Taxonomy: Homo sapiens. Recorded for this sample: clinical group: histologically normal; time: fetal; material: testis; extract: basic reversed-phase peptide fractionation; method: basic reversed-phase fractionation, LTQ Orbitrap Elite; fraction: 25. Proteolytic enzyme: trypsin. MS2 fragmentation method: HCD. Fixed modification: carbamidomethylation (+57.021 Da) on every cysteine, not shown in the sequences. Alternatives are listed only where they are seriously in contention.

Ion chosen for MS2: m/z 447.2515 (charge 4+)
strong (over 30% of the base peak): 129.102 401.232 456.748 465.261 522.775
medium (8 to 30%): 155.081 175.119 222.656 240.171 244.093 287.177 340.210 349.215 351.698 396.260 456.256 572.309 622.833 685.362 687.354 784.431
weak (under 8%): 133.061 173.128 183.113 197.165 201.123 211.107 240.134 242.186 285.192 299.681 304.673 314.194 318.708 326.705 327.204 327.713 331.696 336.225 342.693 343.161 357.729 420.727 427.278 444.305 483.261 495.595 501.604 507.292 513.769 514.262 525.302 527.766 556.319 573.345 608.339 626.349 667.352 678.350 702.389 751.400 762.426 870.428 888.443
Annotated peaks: 173.128 is TV-CO internal, 175.119 is y1, 183.113 is TV-H2O internal, 201.123 is TV internal, 222.656 is y3++, 242.186 is IK internal, 244.093 is DQ internal, 285.192 is b2, 287.177 is y4++, 314.194 is y2-NH3, 342.693 is y5-H2O++, 343.161 is VDQ internal, 351.698 is y5++, 396.260 is b3-NH3, 401.232 is y6++, 420.727 is b7-NH3++, 427.278 is y3-NH3, 444.305 is y3, 456.256 is y7-H2O++, 456.748 is y7-NH3++, 465.261 is y7++, 513.769 is y8-H2O++, 514.262 is y8-NH3++, 522.775 is y8++, 525.302 is b4-NH3, 556.319 is y4-NH3, 572.309 is y9++, 573.345 is y4, 622.833 is y10++, 626.349 is b5-NH3, 678.350 is y11-H2O++, 685.362 is y5-NH3, 687.354 is y11++, 702.389 is y5, 751.400 is y12++, 784.431 is y6-NH3
Leading candidate: [Carbamyl]-KIKETVDQVEELRR (confidence 99%)
PTMs: carbamylation on the N-terminus; Calculated mass: 1784.9745 Da; Error: +1.4 ppm; Bond coverage: 11 of 13; From protein: Cytoplasmic dynein 1 heavy chain 1 (DYNC1H1, Q14204); Observed mass: 1784.977 Da; Residues whose order the peaks leave open: K1-I2, L12-R13